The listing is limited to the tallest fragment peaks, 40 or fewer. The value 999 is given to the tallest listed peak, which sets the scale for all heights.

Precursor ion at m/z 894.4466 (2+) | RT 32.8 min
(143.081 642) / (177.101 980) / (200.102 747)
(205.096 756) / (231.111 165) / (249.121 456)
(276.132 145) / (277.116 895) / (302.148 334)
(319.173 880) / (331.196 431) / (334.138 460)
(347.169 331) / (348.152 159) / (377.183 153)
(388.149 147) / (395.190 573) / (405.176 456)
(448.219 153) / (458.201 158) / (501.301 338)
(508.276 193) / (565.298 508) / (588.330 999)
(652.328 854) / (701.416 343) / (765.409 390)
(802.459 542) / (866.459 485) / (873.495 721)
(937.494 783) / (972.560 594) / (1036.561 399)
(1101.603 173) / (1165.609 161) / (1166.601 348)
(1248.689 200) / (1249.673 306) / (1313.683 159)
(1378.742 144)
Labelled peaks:
  395.190 y3 +M[Oxidation]TK
  508.276 y4 +L
  565.298 y5 +G
  652.328 y6 +S
  765.409 y7 +I
  866.459 y8 +T
  937.494 y9 +A
  1036.561 y10 +V
  1165.609 y11 +E
  143.081 b2 +AA
  200.102 b3 +G
  347.169 b4 +F
  331.196 y3-CH4SO
  377.183 y3-H2O
  501.301 y5-CH4SO
  588.330 y6-CH4SO
  701.416 y7-CH4SO
  802.459 y8-CH4SO
  873.495 y9-CH4SO
  972.560 y10-CH4SO
  1101.603 y11-CH4SO
  458.201 b5-H2O
  319.173 a4
  276.132 int AGF
  334.138 int GFE
  405.176 int AGFE
Ranking:
1. AAGFEFEVATISGLM[Oxidation]TK | 0.99
Modifications: oxidation on M15
Chemical formula: C80H126N18O26S
Intensity explained: 71%
Bond coverage: 12 of 16
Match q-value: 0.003
Peptide ends: one end was not made by the enzyme
Residues whose order the peaks leave open: E5-F6, M15-K17

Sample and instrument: Digestion: trypsin. For these spectra the fragmentation method was HCD.